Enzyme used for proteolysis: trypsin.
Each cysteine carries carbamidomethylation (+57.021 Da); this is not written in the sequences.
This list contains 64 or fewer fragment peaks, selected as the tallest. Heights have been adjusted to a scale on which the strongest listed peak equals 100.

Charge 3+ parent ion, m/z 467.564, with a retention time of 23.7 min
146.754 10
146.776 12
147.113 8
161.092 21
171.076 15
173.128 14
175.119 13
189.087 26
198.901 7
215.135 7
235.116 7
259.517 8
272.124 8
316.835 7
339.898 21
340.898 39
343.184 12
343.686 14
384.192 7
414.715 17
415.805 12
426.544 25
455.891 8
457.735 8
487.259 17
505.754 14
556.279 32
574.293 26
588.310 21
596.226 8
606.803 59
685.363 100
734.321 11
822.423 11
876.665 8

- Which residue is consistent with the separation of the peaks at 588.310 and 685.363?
  The step is 97.053; proline (P) has residue mass 97.053 and matches it.

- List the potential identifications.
  STTTSTHPTGPASR - high, 99%

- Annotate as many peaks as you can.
  y1 = 175.119; y5 = 487.259; y6 = 588.310; y7 = 685.363; y7^2 = 343.184; y8 = 822.423; y10^2 = 505.754; y11^2 = 556.279; y12^2 = 606.803; b2 = 189.087; b2-18 = 171.076; b3-18 = 272.124; a2 = 161.092

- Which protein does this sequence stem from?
  Uncharacterized protein (Q9FMQ6), residues 1100 to 1113 (shared; other genes: 2).

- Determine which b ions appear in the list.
  b2.